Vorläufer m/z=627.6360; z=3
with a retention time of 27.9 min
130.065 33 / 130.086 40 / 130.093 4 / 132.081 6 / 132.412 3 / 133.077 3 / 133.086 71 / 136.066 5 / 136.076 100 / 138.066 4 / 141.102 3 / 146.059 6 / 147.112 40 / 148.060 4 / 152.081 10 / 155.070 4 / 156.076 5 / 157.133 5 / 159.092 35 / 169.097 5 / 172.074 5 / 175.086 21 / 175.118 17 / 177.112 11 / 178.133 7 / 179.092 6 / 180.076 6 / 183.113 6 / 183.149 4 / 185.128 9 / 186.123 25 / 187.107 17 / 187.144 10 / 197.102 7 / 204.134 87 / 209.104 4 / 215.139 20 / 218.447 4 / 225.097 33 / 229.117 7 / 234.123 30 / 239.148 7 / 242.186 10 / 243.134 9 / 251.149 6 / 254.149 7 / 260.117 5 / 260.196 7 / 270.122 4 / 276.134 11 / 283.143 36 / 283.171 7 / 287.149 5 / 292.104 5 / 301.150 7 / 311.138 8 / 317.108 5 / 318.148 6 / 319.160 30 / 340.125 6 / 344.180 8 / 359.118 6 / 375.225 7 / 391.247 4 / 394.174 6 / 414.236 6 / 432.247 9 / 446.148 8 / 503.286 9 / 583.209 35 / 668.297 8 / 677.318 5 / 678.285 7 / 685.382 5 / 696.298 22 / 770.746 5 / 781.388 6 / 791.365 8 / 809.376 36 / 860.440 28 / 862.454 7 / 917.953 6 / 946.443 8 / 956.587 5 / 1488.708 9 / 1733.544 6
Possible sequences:
1) HSDNELLHWM[Oxidation]VALDGK | 0.95
Modifications: oxidation on M10
Molecular formula: C82H125N23O26S
Intensity explained: 44%
Cleavages seen: 11 of 15
Precursor neutral mass: 1879.886 Da
Order not shown by the fragments: H1-S2, N4-E5, W9-V11
Annotation:
* 147.112 = y1
* 204.134 = y2
* 319.160 = y3
* 432.247 = y4
* 503.286 = y5
* 225.097 = b2
* 340.125 = b3
* 583.209 = b5
* 292.104 = b5^2
* 696.298 = b6
* 809.376 = b7
* 946.443 = b8
* 130.086 = y1-NH3
* 186.123 = y2-H2O
* 187.107 = y2-NH3
* 301.150 = y3-H2O
* 414.236 = y4-H2O
* 685.382 = y7-CH4SO
* 678.285 = b6-H2O
* 791.365 = b7-H2O
* 197.102 = a2
* 668.297 = a6
* 781.388 = a7
* 317.108 = internal-SDN
* 318.148 = internal-M[Oxidation]VA
* 359.118 = internal-DNE
* 446.148 = internal-SDNE
* 159.092 = imm W

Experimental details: Proteins were cut into peptides with trypsin. Ions fragmented via HCD.